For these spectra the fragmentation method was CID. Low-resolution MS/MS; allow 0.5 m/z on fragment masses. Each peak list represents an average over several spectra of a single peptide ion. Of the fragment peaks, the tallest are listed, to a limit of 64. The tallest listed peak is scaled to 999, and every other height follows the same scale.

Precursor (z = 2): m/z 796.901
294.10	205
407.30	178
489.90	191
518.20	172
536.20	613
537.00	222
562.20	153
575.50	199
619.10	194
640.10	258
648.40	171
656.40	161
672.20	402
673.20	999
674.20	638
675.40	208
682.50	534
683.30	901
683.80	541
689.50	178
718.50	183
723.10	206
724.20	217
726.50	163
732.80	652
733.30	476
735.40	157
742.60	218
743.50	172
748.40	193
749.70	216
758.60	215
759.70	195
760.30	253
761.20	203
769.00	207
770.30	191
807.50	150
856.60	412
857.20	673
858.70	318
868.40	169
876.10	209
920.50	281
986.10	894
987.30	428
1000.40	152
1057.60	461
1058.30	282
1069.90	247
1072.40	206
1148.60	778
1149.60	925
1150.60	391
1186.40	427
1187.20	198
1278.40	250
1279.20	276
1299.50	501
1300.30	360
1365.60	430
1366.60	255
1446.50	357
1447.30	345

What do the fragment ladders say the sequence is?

The precursor appears at m/z 796.901 with charge 2+; its neutral mass is 1591.787 Da.

The y ions, taken from the C-terminus, build up from water plus a proton (19.018):
y2 294.10: +275.08 = a gap that could be F + K/Q, or K/Q + M(+15.99)
y3 407.30: +113.20 = L/I
y4 536.20: +128.90 = E
y5 673.20: +137.00 = H
y7 857.20: +184.00 = a gap that could be A + L/I, or P + S
y8 986.10: +128.90 = E
y9 1149.60: +163.50 = Y
y10 1278.40: +128.80 = E
y11 1365.60: +87.20 = S
Last y ion to MH+: 227.19 = a gap that could be A + R, or K/Q + V, or L/I + N

b ions in order from the N-terminus, measured from a proton (1.007):
b? 920.50: +919.49 = a gap, left open
b? 1057.60: +137.10 = H
b? 1186.40: +128.80 = E
b? 1299.50: +113.10 = L/I
b? 1446.50: +147.00 = F
Remainder from the last b ion to MH+ minus water: 128.28 = K/Q

Together the steps give (227.19 Da)SEYE(184.00 Da)HELF(K/Q), with each open stretch written as its mass. Read L as L or I.

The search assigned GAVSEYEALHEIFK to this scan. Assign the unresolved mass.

GAV weighs 227.127, for the gap of 227.19.
AL weighs 184.121, for the gap of 184.00.
The whole peptide comes to 1591.788 Da, against 1591.787 measured.

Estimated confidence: 99%
Ions assigned: y5 = 673.20, y9 = 1149.60, y11++ = 683.30, y8 = 986.10, y7 = 857.20, y12++ = 732.80, y4 = 536.20, b12 = 1299.50, b10 = 1057.60, y11 = 1365.60, b11 = 1186.40, y9 iso1 = 1150.60, b12 iso1 = 1300.30, b13 = 1446.50, b13 iso1 = 1447.30, b9 = 920.50, y11 iso1 = 1366.60, y10 = 1278.40, y2 = 294.10, y9++ = 575.50, y3 = 407.30, y4-H2O = 518.20